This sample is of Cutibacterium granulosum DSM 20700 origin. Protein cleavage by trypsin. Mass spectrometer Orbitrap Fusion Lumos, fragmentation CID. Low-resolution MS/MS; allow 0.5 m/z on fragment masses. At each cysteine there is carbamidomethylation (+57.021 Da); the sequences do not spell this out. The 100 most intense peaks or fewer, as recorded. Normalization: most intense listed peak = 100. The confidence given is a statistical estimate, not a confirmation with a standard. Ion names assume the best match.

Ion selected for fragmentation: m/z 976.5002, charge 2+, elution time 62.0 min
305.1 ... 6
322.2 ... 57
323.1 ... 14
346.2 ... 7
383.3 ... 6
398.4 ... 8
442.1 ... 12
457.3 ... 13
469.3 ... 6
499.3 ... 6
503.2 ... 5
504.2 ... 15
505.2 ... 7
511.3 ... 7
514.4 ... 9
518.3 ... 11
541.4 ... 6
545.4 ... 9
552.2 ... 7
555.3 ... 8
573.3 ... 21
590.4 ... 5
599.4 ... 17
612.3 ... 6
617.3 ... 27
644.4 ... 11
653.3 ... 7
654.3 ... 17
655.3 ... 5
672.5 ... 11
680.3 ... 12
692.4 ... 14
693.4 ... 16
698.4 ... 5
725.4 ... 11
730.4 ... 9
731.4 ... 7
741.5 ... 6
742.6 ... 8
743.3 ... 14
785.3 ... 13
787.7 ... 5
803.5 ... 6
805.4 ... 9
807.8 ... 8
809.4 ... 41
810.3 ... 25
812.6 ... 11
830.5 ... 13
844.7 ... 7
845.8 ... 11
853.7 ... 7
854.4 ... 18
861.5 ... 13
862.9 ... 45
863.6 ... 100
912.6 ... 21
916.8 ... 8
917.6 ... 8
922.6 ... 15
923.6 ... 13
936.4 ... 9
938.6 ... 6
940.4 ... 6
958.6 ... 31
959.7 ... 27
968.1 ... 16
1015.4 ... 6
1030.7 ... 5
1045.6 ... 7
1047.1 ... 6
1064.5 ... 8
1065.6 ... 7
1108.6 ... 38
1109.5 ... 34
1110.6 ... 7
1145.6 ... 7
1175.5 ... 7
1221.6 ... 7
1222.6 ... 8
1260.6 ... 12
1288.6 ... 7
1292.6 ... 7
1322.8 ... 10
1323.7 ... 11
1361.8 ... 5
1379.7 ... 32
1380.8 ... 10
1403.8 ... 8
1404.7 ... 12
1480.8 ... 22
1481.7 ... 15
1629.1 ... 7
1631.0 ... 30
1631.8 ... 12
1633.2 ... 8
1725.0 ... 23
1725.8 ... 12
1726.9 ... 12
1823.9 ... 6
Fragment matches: 322.2 y2 +FR, 552.2 y4 +DD, 680.3 y5 +Q, 809.4 y6 +E, 922.6 y7 +I, 1108.6 y8 +W, 1221.6 y9 +L, 1322.8 y10 +T, 1379.7 y11 +G, 1480.8 y12 +T, 1725.0 y14 +PF, 862.9 y14^2, 1823.9 y15 +V, 912.6 y15^2, 573.3 b5, 844.7 b8 +GTL, 1030.7 b9 +W, 1631.0 b14, 1361.8 y11-18, 612.3 b6-18, 545.4 a5, 810.3 y6+i, 1380.8 y11+i, 1481.7 y12+i, 1631.8 b14+i, 1725.8 y14+i
Proposed peptide: KVPFTGTLWIEQDDFR
Probability: 99%
Calculated mass: 1950.9840 Da; Precursor error: +1.0 ppm; Bonds covered: 12 of 15; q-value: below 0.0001; Stretches of unproven order: P3-F4, F15-R16